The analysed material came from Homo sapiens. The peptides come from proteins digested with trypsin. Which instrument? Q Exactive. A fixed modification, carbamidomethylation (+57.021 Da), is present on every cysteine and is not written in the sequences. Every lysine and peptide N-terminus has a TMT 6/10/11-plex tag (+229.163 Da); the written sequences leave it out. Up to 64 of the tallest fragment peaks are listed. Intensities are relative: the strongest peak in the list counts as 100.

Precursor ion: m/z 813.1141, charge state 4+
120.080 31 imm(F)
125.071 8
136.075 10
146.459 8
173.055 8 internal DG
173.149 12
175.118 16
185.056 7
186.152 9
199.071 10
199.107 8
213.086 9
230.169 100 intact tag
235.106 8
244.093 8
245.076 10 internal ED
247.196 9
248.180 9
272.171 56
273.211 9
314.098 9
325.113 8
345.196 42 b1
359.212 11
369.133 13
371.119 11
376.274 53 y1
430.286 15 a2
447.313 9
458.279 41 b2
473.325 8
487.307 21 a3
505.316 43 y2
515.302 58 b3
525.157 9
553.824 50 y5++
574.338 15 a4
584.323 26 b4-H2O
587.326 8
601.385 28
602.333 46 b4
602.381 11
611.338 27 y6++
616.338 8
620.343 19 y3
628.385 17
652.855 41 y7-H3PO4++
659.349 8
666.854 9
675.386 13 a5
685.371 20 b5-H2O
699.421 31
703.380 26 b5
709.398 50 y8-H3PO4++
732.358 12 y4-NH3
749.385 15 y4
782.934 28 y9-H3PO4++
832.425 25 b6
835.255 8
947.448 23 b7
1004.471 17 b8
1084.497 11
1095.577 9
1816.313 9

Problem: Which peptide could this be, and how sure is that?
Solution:
1. DLGSTEDGDGT(+79.97)DDFLT(+79.97)DKEDEK | firm

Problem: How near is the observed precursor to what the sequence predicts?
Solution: From the calculated m/z, 813.1109, an error of +4.0 ppm follows.

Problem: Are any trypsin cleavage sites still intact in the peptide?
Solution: The peptide has 1, after K18.

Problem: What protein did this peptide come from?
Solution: Surfeit locus protein 2 (SURF2, Q15527), residues 180 to 201.

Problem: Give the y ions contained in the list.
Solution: y1, y2, y3, y4, y5 and y6.